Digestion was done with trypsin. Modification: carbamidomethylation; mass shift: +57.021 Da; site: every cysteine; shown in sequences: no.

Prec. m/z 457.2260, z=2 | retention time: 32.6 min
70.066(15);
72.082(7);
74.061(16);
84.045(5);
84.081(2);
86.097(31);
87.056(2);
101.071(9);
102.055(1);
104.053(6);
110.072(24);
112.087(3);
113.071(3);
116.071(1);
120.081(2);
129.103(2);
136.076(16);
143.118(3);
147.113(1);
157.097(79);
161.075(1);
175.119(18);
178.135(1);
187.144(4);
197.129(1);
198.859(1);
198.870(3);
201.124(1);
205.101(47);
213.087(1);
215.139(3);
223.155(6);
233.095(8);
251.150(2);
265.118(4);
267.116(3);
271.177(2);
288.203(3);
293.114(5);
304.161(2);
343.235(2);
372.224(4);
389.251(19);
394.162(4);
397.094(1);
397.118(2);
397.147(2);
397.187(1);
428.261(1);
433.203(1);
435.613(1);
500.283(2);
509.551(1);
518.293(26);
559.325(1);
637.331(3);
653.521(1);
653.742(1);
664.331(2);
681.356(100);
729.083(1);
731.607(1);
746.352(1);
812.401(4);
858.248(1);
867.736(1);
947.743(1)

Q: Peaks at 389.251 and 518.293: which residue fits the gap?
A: The gap equals 129.042 and corresponds to glutamate (E), which has a residue mass of 129.043.

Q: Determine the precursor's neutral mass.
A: In daltons, 912.437, from (m/z − 1.00728) × 2.

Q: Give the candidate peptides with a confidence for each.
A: TMYETLR
Confidence in the match: 0.99
Alternative assignments: nothing close

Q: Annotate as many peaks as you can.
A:
| m/z | ion |
|---|---|
| 681.356 | y5 |
| 205.101 | a2 |
| 86.097 | immonium L/I |
| 518.293 | y4 |
| 389.251 | y3 |
| 175.119 | y1 |
| 74.061 | a1 |
| 136.076 | immonium Y |
| 233.095 | b2 |
| 104.053 | immonium M |
| 84.045 | immonium E-18 |
| 293.114 | int(YE) |
| 372.224 | y3-17 |
| 187.144 | int(TL-28) |
| 394.162 | int(YET) |
| 812.401 | y6 |
| 265.118 | int(YE-28) |
| 288.203 | y2 |
| 112.087 | immonium R-17 |
| 215.139 | int(TL) |
| 271.177 | y2-17 |
| 500.283 | y4-18 |
| 664.331 | y5-17 |
| 102.055 | immonium E |
| 197.129 | int(TL-18) |